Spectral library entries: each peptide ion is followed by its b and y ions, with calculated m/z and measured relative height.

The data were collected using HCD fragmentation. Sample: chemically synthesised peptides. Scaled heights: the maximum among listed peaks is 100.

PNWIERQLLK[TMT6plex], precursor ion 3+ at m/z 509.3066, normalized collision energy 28
m=212.103 h=40 = b2
m=245.184 h=1 = y2 2+
m=376.276 h=22 = y1
m=398.182 h=9 = b3
m=398.709 h=4 = b6 2+
m=443.805 h=10 = y5 2+
m=462.738 h=8 = b7 2+
m=489.360 h=26 = y2
m=508.327 h=48 = y6 2+
m=511.266 h=4 = b4
m=519.280 h=10 = b8 2+
m=564.869 h=51 = y7 2+
m=575.822 h=2 = b9 2+
m=602.444 h=4 = y3
m=657.908 h=100 = y8 2+
m=714.930 h=80 = y9 2+
m=730.502 h=1 = y4

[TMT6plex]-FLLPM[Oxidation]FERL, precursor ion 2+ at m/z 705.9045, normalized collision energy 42
m=132.102 h=1 = y1
m=288.203 h=22 = y2
m=377.239 h=67 = b1
m=417.246 h=3 = y3
m=490.323 h=88 = b2
m=564.314 h=8 = y4
m=603.407 h=100 = b3
m=640.357 h=1 = b8 2+
m=700.460 h=4 = b4
m=808.402 h=2 = y6
m=847.495 h=4 = b5
m=921.486 h=1 = y7

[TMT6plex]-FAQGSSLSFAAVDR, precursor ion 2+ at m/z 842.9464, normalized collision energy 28
m=175.119 h=100 = y1
m=377.239 h=100 = b1
m=1308.654 h=50 = y13
m=1510.774 h=50 = b13

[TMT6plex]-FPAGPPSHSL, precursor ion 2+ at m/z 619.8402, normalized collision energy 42
m=110.071 h=80 = imm(H)
m=132.102 h=1 = y1
m=219.134 h=2 = y2
m=356.193 h=8 = y3
m=377.239 h=45 = b1
m=443.225 h=1 = y4
m=474.291 h=4 = b2
m=510.777 h=1 = b8 2+
m=540.278 h=3 = y5
m=545.328 h=15 = b3
m=554.293 h=1 = b9 2+
m=602.350 h=100 = b4
m=637.330 h=7 = y6
m=694.352 h=2 = y7
m=699.403 h=5 = b5
m=862.442 h=2 = y9
m=883.488 h=14 = b7

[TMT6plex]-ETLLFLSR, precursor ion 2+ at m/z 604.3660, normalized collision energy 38
m=175.119 h=100 = y1
m=262.151 h=15 = y2
m=359.213 h=40 = b1
m=375.235 h=8 = y3
m=460.260 h=24 = b2
m=522.303 h=8 = y4
m=573.345 h=51 = b3
m=635.388 h=8 = y5
m=686.429 h=68 = b4
m=748.472 h=6 = y6
m=833.497 h=36 = b5
m=849.519 h=16 = y7
m=946.581 h=8 = b6
m=1033.613 h=7 = b7

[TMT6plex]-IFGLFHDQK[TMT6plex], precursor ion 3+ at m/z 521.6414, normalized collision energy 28
m=343.254 h=6 = b1
m=376.276 h=29 = y1
m=378.714 h=93 = y4 2+
m=452.248 h=21 = y5 2+
m=472.781 h=38 = b6 2+
m=490.323 h=5 = b2
m=504.334 h=60 = y2
m=530.295 h=72 = b7 2+
m=547.344 h=15 = b3
m=594.324 h=15 = b8 2+
m=610.835 h=10 = y8 2+
m=619.361 h=100 = y3
m=660.428 h=56 = b4
m=756.420 h=16 = y4
m=807.497 h=92 = b5

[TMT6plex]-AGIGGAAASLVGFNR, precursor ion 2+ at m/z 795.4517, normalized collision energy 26
m=175.119 h=28 = y1
m=289.162 h=6 = y2
m=301.207 h=62 = b1
m=358.229 h=28 = b2
m=436.230 h=4 = y3
m=471.313 h=100 = b3
m=493.252 h=28 = y4
m=528.334 h=30 = b4
m=585.356 h=11 = b5
m=592.320 h=10 = y5
m=656.393 h=23 = b6
m=705.404 h=7 = y6
m=727.430 h=21 = b7
m=792.436 h=12 = y7
m=798.467 h=21 = b8
m=885.499 h=12 = b9
m=934.510 h=12 = y9
m=998.583 h=12 = b10
m=1062.569 h=10 = y11
m=1119.591 h=53 = y12
m=1415.784 h=6 = b14

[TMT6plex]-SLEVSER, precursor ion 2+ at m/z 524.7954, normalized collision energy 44
m=175.119 h=81 = y1
m=317.202 h=54 = b1
m=430.286 h=44 = b2
m=490.262 h=9 = y4
m=559.329 h=100 = b3
m=619.305 h=2 = y5
m=732.389 h=1 = y6

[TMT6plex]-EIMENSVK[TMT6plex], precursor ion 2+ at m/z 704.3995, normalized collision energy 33
m=359.213 h=100 = b1
m=376.276 h=95 = y1
m=472.297 h=65 = b2
m=475.344 h=28 = y2
m=562.376 h=29 = y3
m=603.337 h=43 = b3
m=676.419 h=49 = y4
m=732.380 h=50 = b4
m=805.462 h=37 = y5
m=846.423 h=33 = b5
m=933.455 h=51 = b6
m=936.502 h=73 = y6
m=1032.523 h=38 = b7
m=1049.586 h=66 = y7

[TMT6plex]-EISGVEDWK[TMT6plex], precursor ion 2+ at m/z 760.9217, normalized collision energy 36
m=359.213 h=78 = b1
m=376.276 h=33 = y1
m=472.297 h=30 = b2
m=559.329 h=18 = b3
m=562.355 h=100 = y2
m=616.350 h=26 = b4
m=677.382 h=17 = y3
m=715.419 h=19 = b5
m=806.425 h=15 = y4
m=844.461 h=16 = b6
m=905.493 h=4 = y5
m=959.488 h=64 = b7
m=962.514 h=13 = y6
m=1049.547 h=22 = y7
m=1145.568 h=6 = b8
m=1162.631 h=14 = y8

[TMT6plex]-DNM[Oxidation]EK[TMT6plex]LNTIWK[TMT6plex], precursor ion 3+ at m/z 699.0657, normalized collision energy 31
m=345.197 h=25 = b1
m=376.276 h=25 = y1
m=562.355 h=100 = y2
m=675.439 h=25 = y3
m=680.939 h=25 = y7 2+
m=710.879 h=25 = b8 2+
m=767.421 h=25 = b9 2+
m=776.487 h=25 = y4